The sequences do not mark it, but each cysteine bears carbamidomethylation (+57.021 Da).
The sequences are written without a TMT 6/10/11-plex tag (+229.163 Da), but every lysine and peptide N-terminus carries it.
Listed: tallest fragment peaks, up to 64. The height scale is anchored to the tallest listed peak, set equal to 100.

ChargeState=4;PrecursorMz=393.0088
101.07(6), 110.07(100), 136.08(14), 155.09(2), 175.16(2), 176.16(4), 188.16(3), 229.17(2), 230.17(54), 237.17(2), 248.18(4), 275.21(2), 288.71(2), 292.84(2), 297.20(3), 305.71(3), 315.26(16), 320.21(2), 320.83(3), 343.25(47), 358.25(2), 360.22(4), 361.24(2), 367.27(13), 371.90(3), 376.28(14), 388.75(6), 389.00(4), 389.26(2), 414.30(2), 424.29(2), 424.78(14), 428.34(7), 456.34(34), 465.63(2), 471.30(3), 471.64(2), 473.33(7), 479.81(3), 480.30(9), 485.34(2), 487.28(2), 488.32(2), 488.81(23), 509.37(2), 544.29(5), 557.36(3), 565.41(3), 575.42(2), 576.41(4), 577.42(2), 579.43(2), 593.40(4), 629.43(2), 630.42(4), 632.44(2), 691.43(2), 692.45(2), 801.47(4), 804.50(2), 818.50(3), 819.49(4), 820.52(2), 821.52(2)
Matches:
1. LIHQDKK (prob. 99%)
Monoisotopic mass: 1568.0018 Da
Mass error: +2.7 ppm
Intensity explained: 75%
Backbone bonds with an ion: 6 of 6
Source protein: Complement factor I (CFI, A0A8I3Q318)
Location: 148-154
Protein's organism: Canis lupus
Order not shown by the fragments: none
Fragment ions: 110.07 Imm-H, 230.17 intact tag, 343.25 b(1), 456.34 b(2), 488.81 y(4)²⁺, 315.26 a(1), 424.78 y(3)²⁺, 376.28 y(1), 367.27 y(2)²⁺, 480.30 y(4)-NH3²⁺, 428.34 a(2), 388.75 precursor-NH3⁴⁺, 101.07 Imm-Q, 593.40 b(3), 389.00 precursor-NH3⁴⁺ iso1, 479.81 y(4)-H2O²⁺, 297.20 b(3)²⁺, 371.90 y(5)³⁺, 565.41 a(3)

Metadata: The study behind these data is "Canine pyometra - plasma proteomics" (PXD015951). Derived from Canis lupus familiaris. Experimental condition: material: blood plasma. Proteins were cut into peptides with trypsin. Acquisition was done on Q Exactive Plus.